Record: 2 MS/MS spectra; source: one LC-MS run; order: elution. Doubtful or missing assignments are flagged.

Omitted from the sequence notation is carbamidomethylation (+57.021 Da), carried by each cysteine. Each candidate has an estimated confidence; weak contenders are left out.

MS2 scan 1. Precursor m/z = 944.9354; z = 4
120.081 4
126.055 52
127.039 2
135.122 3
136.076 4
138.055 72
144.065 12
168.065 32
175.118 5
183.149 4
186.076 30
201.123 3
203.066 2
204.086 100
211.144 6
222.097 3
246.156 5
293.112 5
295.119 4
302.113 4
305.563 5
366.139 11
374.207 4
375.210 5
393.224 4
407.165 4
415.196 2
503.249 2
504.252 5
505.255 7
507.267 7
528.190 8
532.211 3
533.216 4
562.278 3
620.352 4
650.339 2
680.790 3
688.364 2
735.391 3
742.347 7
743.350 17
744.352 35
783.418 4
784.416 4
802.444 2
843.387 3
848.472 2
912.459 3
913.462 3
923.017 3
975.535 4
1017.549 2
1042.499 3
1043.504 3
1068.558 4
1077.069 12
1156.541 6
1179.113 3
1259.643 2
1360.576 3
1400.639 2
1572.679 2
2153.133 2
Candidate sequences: no peptide assigned
Precursor neutral mass: 3775.712 Da

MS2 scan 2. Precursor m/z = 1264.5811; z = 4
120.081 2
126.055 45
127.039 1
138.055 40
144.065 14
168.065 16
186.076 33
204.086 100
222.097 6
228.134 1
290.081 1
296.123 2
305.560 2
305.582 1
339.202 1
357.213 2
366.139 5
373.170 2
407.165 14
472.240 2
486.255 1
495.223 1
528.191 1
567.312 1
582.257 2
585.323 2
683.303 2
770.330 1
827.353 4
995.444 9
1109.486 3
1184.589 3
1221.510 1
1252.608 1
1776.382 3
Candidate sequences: not identified
Precursor neutral mass: 5054.295 Da

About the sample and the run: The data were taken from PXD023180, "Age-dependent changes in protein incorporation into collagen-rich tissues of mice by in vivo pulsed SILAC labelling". Sampled organism(s): Mus musculus. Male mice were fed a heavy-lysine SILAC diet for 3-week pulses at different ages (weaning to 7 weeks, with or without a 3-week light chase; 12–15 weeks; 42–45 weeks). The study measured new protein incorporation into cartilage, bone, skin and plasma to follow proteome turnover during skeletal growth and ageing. Protease for the digest: trypsin. Fragmented using HCD.